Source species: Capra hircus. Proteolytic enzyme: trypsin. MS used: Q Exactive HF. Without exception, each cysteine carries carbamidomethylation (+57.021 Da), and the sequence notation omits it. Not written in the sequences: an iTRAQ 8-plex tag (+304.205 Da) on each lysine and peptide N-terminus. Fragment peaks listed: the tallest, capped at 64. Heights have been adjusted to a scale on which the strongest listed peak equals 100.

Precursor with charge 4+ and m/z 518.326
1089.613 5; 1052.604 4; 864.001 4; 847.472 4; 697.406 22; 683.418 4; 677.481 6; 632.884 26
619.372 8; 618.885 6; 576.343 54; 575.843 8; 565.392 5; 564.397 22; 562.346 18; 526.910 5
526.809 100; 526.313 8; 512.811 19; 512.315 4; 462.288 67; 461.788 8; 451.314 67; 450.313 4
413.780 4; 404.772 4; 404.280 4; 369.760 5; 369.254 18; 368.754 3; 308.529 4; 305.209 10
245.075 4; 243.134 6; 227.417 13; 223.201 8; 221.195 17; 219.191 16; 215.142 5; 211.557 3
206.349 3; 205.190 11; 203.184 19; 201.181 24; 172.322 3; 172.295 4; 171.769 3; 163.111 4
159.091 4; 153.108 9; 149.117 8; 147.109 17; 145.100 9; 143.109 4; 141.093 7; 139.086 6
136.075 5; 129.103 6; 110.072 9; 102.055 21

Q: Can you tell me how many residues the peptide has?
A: It contains 10 residues.

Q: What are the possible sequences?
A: KADEVLEILK (prob. 0.99)

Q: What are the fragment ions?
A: 451.314 -> y1+, 564.397 -> y2+, 677.481 -> y3+, 369.254 -> b1++, 404.772 -> b2++, 462.288 -> b3++, 1052.604 -> b4+, 526.809 -> b4++, 576.343 -> b5++, 632.884 -> b6++, 697.406 -> b7++, 243.134 -> LE internal, 245.075 -> DE internal, 102.055 -> Imm-E, 305.209 -> tag ion

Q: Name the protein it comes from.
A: U5 small nuclear ribonucleoprotein 200 kDa helicase (SNRNP200, A0A452FFG2), residues 285 to 294; number of other genes with the same peptide: 1.

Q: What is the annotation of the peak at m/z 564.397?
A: Peak at m/z 564.397, assigned y2+: the last 2 residues (LK), charge 1+.

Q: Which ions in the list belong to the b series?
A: b1, b2, b3, b4, b5, b6 and b7.